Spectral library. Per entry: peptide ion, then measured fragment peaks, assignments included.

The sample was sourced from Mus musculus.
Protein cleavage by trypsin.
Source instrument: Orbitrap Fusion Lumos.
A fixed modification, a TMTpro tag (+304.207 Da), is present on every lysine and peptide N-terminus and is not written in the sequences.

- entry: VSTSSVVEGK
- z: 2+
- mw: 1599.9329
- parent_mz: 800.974
[149.210,28.9]
[149.228,19.8]
[175.119,54.1]
[230.170,72.8]
[231.108,16.0]
[232.176,20.5]
[233.180,55.9]
[272.172,34.3]
[305.214,98.6] [cleaved tag]
[323.225,69.8]
[343.210,31.8]
[376.287,38.7] [a1]
[388.289,35.4]
[404.283,94.1] [b1]
[418.296,21.1]
[433.273,41.9]
[442.271,15.0]
[451.320,100.0] [y1]
[489.338,15.6]
[491.314,20.9] [b2]
[508.341,47.2] [y2]
[548.372,33.4]
[550.390,25.1]
[592.361,15.9] [b3]
[637.383,43.2] [y3]
[679.389,18.6] [b4]
[695.391,18.7]
[696.126,21.4]
[715.436,16.8]
[736.454,40.4] [y4]
[748.416,18.9] [b5-H2O]
[766.430,26.4] [b5]
[783.457,20.7]
[792.434,15.6]
[809.372,16.7]
[865.495,33.7] [b6]
[958.553,15.6]
[959.479,16.1]
[964.565,31.2] [b7]
[981.491,23.6]
[982.888,17.0]
[1009.588,17.8] [y7]
[1052.533,34.4]
[1053.641,21.6]
[1067.305,14.9]
[1093.608,25.5] [b8]
[1151.606,20.9]
[1167.380,18.2]
[1197.672,33.8] [y9]
[1214.583,47.9]
[1246.481,15.3]
[1284.755,15.2]
[1381.672,29.4]
[1423.740,22.0]
[1427.726,20.3]
[1428.708,17.5]
[1439.750,19.9]
[1439.863,19.4]
[1440.803,81.6]
[1442.879,37.4]
[1443.826,22.1]
[1444.781,64.9]
[1536.795,66.6]
[1536.948,42.5]
END
Conf.: secure

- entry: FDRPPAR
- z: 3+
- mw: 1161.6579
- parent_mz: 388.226
[110.071,16.6]
[112.087,16.6] [imm. R-NH3]
[115.052,5.7]
[115.086,11.6]
[116.057,2.5]
[116.070,9.0]
[118.062,3.5]
[119.067,3.5]
[120.069,7.7]
[120.081,30.6] [imm. F]
[140.082,3.6]
[144.078,3.6]
[157.108,6.5] [y1-H2O]
[169.097,4.1] [int. PA]
[175.119,74.6] [y1]
[186.123,3.2]
[195.112,3.2] [int. PP]
[195.125,5.5]
[212.103,5.3]
[229.129,3.2] [y2-NH3]
[230.170,7.5]
[237.134,2.6]
[246.156,5.3] [y2]
[249.098,3.4]
[255.108,10.2]
[266.149,4.6] [int. PPA]
[283.176,12.9]
[305.214,37.2] [cleaved tag]
[323.224,3.2]
[326.182,15.2] [y3-NH3]
[343.208,29.5] [y3]
[380.229,14.1]
[394.255,5.6]
[417.244,3.0]
[419.203,3.0]
[422.251,11.0] [y4-H2O]
[424.287,6.6] [a1]
[440.261,100.0] [y4]
[451.319,10.4]
[452.282,13.4] [b1]
[536.330,2.6]
[554.340,4.4]
[563.273,2.6]
[567.308,13.9] [b2]
[579.335,24.7] [y5-NH3]
[584.335,11.2]
[596.362,36.2] [y5]
[598.388,9.0]
[651.356,6.6]
[669.367,2.6]
[673.401,3.3]
[677.413,2.9]
[678.411,5.8]
[694.362,34.0] [y6-NH3]
[695.416,3.8] [a3]
[706.383,6.2] [b3-NH3]
[723.411,14.6] [b3]
[798.425,5.6]
[820.462,10.2] [b4]
[841.430,16.4]
[960.556,4.8]
[984.503,3.2]
[990.522,6.3]
[1001.529,6.1]
END
Conf.: secure

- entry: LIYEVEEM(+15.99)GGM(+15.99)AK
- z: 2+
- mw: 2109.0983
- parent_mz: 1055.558
[113.638,8.5]
[116.162,7.9]
[137.963,10.3]
[149.159,10.6]
[149.199,24.6]
[149.221,23.1]
[149.231,15.0]
[149.239,15.4]
[160.900,11.2]
[187.898,13.0]
[226.987,13.8]
[228.665,12.6]
[305.215,35.3] [cleaved tag]
[390.304,38.5] [a1]
[418.299,100.0] [b1]
[451.319,43.9] [y1]
[490.267,14.5]
[522.357,22.7] [y2]
[531.384,48.3] [b2]
[583.373,15.7]
[694.450,21.5] [b3]
[705.404,18.9]
[719.437,26.3] [y5-CH4SO]
[783.443,16.4] [y5]
[795.496,20.3] [a4]
[802.470,16.5]
[823.487,65.7] [b4]
[888.443,19.9]
[894.564,20.2] [a5]
[922.552,21.0] [b5]
[931.517,17.5]
[1016.041,17.5]
[1051.602,30.0] [b6]
[1180.648,26.3] [b7]
[1263.669,17.5]
[1451.737,25.5]
[1599.213,16.4]
[1827.003,31.6]
[1884.984,17.7]
[1982.098,32.6]
[2046.105,43.3]
END
Conf.: secure

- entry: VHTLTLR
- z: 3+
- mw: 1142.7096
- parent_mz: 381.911
[110.071,100.0] [imm. H]
[111.073,4.5] [imm. H iso1]
[112.087,3.1] [imm. R-NH3]
[115.086,2.7]
[116.070,3.1]
[143.118,1.3]
[144.078,1.3]
[156.077,2.9]
[156.113,3.7]
[158.092,10.3] [y1-NH3]
[169.133,1.9]
[175.119,32.6] [y1]
[187.144,22.5] [int. TL-CO]
[193.108,3.0]
[197.128,3.5] [int. TL-H2O]
[215.139,13.9] [int. TL]
[221.103,1.7] [int. HT-H2O]
[228.170,1.3]
[230.169,1.6]
[237.134,2.1]
[239.113,3.2] [int. HT]
[248.193,2.1]
[288.203,5.4] [y2]
[304.230,3.1]
[305.214,28.0] [cleaved tag]
[306.192,2.5]
[307.700,1.3]
[310.186,1.3]
[316.186,2.8] [int. TLT]
[328.197,2.5]
[345.224,2.6]
[354.213,1.6]
[372.223,5.6] [y3-NH3]
[375.285,1.7]
[376.287,40.5] [a1]
[389.250,22.5] [y3]
[390.303,1.3]
[403.279,2.5]
[404.282,86.6] [b1]
[418.298,3.7]
[458.308,1.4]
[484.323,2.1] [y4-H2O]
[502.333,23.7] [y4]
[513.346,8.1] [a2]
[541.342,27.6] [b2]
[559.355,7.1]
[569.339,2.3]
[585.369,5.0] [y5-H2O]
[590.372,1.4]
[595.344,4.0]
[601.379,2.0]
[602.377,4.3]
[603.380,31.2] [y5]
[613.365,10.5]
[624.378,6.5] [b3-H2O]
[642.388,5.1] [b3]
[705.403,1.8]
[709.467,9.5]
[722.429,23.3] [y6-H2O]
[740.439,11.4] [y6]
[762.515,4.7]
[820.498,2.1]
[838.509,1.8] [b5-H2O]
[1125.705,4.8]
END
Conf.: secure

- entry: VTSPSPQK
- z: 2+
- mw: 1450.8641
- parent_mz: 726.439
[110.071,2.5]
[185.091,2.6] [int. SP]
[226.118,4.3] [int. PQ]
[230.170,25.6]
[232.176,3.9]
[233.180,8.3]
[248.193,2.2]
[304.230,2.7]
[305.214,30.2] [cleaved tag]
[338.719,6.0]
[372.225,2.1]
[376.287,35.4] [a1]
[388.287,6.1]
[404.282,65.9] [b1]
[404.313,2.7]
[410.203,2.5] [int. PSPQ]
[447.266,4.4]
[451.319,36.3] [y1]
[451.354,2.6]
[461.303,5.9]
[477.333,3.3] [a2]
[487.320,4.4] [b2-H2O]
[505.330,33.7] [b2]
[515.295,2.6]
[548.336,3.3]
[562.351,3.8] [y2-NH3]
[564.366,8.5] [a3]
[574.351,12.8] [b3-H2O]
[579.378,6.2] [y2]
[592.362,42.1] [b3]
[592.416,1.9]
[671.406,2.0] [b4-H2O]
[676.430,100.0] [y3]
[676.499,2.4]
[689.414,1.9] [b4]
[700.375,4.3]
[703.390,2.2]
[705.396,6.0]
[748.451,8.5] [a5]
[758.435,4.0] [b5-H2O]
[763.461,11.2] [y4]
[773.440,2.0]
[776.446,31.7] [b5]
[786.407,2.2]
[792.427,2.5]
[842.503,3.7] [y5-H2O]
[859.510,1.8]
[860.514,61.5] [y5]
[893.475,2.2]
[947.546,22.1] [y6]
[973.561,3.1] [a7]
[1001.556,9.4] [b7]
[1019.570,3.9]
[1030.576,2.2] [y7-H2O]
[1048.593,33.6] [y7]
[1068.588,1.9]
[1141.634,2.4]
[1147.657,5.9]
[1219.689,2.5]
[1222.706,9.1]
[1272.724,2.8]
[1290.733,18.5]
[1294.744,28.6]
[1433.859,4.6]
END
Conf.: secure